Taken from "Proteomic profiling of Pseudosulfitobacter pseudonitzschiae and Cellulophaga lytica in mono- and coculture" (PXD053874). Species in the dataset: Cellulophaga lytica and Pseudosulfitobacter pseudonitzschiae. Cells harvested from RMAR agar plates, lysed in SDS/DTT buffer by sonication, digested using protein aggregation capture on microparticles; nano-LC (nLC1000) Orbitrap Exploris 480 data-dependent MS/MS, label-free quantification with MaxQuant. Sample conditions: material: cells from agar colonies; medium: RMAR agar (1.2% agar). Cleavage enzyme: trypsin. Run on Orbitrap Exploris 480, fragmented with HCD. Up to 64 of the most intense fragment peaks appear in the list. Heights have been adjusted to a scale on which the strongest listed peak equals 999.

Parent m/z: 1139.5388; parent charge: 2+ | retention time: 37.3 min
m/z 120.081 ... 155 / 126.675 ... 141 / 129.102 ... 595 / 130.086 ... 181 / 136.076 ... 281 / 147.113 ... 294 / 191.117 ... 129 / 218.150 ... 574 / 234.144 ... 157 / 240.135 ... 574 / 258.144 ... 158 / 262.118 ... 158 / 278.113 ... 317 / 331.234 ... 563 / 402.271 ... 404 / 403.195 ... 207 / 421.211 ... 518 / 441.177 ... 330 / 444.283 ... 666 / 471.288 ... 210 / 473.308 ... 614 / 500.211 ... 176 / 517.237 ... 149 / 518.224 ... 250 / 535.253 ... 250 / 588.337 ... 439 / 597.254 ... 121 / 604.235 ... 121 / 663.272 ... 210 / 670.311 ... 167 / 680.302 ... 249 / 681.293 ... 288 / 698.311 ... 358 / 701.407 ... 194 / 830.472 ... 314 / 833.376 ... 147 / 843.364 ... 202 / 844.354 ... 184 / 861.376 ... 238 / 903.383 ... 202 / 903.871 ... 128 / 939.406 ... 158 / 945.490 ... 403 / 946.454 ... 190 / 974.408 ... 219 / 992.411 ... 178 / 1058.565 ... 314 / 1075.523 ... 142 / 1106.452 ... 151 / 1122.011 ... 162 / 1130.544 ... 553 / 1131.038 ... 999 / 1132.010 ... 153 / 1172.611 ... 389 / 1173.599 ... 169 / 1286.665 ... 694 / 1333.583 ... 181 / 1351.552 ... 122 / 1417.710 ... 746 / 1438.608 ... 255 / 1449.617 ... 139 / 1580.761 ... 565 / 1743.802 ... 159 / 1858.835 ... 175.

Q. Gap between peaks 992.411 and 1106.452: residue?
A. The peaks are 114.041 apart, matching asparagine (N) with residue mass 114.043.

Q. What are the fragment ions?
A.
m/z 1131.04: parent-NH3^2
m/z 1417.71: y13
m/z 1286.67: y12
m/z 473.31: y5
m/z 129.10: y1-H2O
m/z 240.14: b2-H2O
m/z 218.15: y2
m/z 1580.76: y14
m/z 331.23: y3
m/z 1130.54: parent-H2O^2
m/z 421.21: b3
m/z 588.34: y6
m/z 402.27: y4
m/z 945.49: y9
m/z 1172.61: y11
m/z 698.31: b5
m/z 441.18: internal-YNY
m/z 278.11: internal-YN
m/z 830.47: y8
m/z 1058.57: y10
m/z 147.11: y1
m/z 681.29: b5-NH3
m/z 136.08: imm(Y)
m/z 535.25: b4
m/z 518.22: b4-NH3
m/z 680.30: b5-H2O
m/z 861.38: b6
m/z 974.41: b16^2
m/z 403.20: b3-H2O
m/z 843.36: b6-H2O
m/z 903.38: b14^2
m/z 701.41: y7
m/z 844.35: b6-NH3
m/z 1333.58: b10
m/z 130.09: y1-NH3
m/z 992.41: b7
m/z 1743.80: y15
m/z 258.14: b2
m/z 1106.45: b8
m/z 517.24: b4-H2O
m/z 833.38: a6
m/z 604.24: internal-YNYY

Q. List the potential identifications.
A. EKYNYYMNNLDEIDAALAK, 0.99

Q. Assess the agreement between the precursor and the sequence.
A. Calculation gives m/z 1139.5385, hence an error of +0.3 ppm.

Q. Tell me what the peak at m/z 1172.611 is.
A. The m/z 1172.611 peak is y11, meaning the last 11 residues (NLDEIDAALAK), charge 1+.

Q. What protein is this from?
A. Tryptophan--tRNA ligase (Celly_1422, F0RHY5, Cellulophaga lytica), residues 282 to 300.